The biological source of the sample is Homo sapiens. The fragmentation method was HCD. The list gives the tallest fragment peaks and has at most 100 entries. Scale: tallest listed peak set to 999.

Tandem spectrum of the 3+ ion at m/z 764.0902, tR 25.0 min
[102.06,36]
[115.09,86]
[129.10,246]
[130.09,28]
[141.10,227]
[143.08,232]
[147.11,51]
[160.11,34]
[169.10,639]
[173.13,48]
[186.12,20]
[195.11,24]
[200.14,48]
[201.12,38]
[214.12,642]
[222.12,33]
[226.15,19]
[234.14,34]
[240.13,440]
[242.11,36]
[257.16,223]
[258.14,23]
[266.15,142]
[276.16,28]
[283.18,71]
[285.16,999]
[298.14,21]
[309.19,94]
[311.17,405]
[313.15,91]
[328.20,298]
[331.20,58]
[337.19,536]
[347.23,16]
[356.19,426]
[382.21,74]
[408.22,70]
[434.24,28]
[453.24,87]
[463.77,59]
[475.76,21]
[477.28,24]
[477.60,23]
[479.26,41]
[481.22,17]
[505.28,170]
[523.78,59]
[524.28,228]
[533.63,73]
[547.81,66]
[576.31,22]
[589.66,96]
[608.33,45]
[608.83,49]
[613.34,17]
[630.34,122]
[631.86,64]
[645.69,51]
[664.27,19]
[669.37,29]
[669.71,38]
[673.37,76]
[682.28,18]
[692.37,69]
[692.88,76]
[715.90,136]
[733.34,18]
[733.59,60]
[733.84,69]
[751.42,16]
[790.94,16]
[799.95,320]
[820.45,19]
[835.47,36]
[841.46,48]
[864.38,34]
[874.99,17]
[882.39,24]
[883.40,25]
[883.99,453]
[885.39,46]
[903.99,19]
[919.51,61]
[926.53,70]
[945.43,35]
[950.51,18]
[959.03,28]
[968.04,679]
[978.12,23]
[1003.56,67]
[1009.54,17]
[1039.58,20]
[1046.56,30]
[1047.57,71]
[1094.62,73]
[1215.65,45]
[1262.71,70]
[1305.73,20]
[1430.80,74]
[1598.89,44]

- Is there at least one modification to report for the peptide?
  No, there is none to report.

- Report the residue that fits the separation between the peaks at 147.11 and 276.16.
  Gap 129.05: glutamate (E), residue mass 129.04.

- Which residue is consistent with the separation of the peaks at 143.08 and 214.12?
  Peak-to-peak difference 71.04; matches alanine (A), residue mass 71.04.

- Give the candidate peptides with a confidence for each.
  AAAAAPAPAPAPAPAPAPAKPKEEK (confidence 99%)

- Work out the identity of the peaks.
  147.11 -> y1, 276.16 -> y2, 630.34 -> y5, 926.53 -> y8, 463.77 -> y8++, 1094.62 -> y10, 547.81 -> y10++, 1262.71 -> y12, 631.86 -> y12++, 1430.80 -> y14, 715.90 -> y14++, 751.42 -> y15++, 1598.89 -> y16, 799.95 -> y16++, 835.47 -> y17++, 883.99 -> y18++, 919.51 -> y19++, 968.04 -> y20++, 1003.56 -> y21++, 143.08 -> b2, 214.12 -> b3, 285.16 -> b4, 356.19 -> b5, 453.24 -> b6, 524.28 -> b7, 692.37 -> b9, 129.10 -> y1-H2O, 130.09 -> y1-NH3, 258.14 -> y2-H2O, 790.94 -> y16-H2O++, 874.99 -> y18-H2O++, 959.03 -> y20-H2O++, 115.09 -> a2, 186.12 -> a3, 257.16 -> a4, 328.20 -> a5, 141.10 -> internal AP-CO, 169.10 -> internal AP, 200.14 -> internal AK, 226.15 -> internal KP, 240.13 -> internal AAP, 266.15 -> internal PAP, 311.17 -> internal AAAP, 337.19 -> internal APAP, 434.24 -> internal PAPAP, 505.28 -> internal PAPAPA, 102.06 -> imm E

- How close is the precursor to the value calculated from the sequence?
  The calculated value is m/z 764.0900, and the resulting error is +0.3 ppm.